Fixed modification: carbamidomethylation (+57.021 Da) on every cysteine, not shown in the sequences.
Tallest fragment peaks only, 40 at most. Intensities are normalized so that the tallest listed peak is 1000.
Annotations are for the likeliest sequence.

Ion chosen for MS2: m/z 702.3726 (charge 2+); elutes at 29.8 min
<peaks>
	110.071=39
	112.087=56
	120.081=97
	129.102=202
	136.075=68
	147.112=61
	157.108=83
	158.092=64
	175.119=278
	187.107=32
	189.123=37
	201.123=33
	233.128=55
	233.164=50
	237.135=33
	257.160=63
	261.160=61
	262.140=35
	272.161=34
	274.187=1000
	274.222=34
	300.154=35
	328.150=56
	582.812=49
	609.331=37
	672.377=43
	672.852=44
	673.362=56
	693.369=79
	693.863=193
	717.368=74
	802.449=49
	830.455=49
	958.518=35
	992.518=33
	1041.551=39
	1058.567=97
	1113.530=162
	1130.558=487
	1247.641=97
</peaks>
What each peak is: 175.119 (y1 +R), 274.187 (y2 +V), 992.518 (y9), 1247.641 (y12 +PSA), 717.368 (b7), 830.455 (b8 +I), 958.518 (b9 +Q), 1130.558 (b11 +GD), 157.108 (y1-H2O), 158.092 (y1-NH3), 257.160 (y2-NH3), 237.135 (b2-NH3), 1113.530 (b11-NH3), 693.369 (prec-H2O(2+)), 693.863 (prec-NH3(2+)), 272.161 (int. SAI), 112.087 (immonium R-NH3), 120.081 (immonium F)
Best match: RPSAFSAIQGDVR (very strong)
Mods: none
Chemical formula: C60H98N20O19
Calculated monoisotopic mass: 1402.7317 Da
Backbone bonds with an ion: 7 of 12
Precursor neutral mass: 1402.731 Da

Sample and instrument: The sample: run type: standard. Precursor fragmentation: HCD. Sample: chemically synthesised peptides.